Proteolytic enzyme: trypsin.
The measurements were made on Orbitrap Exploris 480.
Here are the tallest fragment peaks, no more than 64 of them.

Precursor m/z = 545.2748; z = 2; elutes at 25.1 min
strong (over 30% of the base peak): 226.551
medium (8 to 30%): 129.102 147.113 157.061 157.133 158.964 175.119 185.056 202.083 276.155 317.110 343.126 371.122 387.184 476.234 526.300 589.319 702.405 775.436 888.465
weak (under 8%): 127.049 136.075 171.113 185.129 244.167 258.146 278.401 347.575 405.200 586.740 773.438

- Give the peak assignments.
  y1 +K 147.113
y2 +E 276.155
y3 +E 405.200
y4 +A 476.234
y5 +L 589.319
y6 +I 702.405
y7 +A 773.438
y8 +D 888.465
b2 +SN 202.083
b3 +D 317.110
y1-18 129.102
y2-18 258.146
y3-18 387.184
b2-17 185.056
b4-17 371.122
int. AI-28 157.133
int. AI 185.129

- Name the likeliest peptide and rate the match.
  SNDAILAEEK [confident]

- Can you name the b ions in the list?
  b2 and b3.

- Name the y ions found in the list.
  y1, y2, y3, y4, y5, y6, y7 and y8.

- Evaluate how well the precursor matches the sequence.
  Referenced to the computed m/z of 545.2748, the error is +0.1 ppm.

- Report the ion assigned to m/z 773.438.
  The peak at m/z 773.438 is assigned to y7, which represents the last 7 residues (AILAEEK), charge 1+.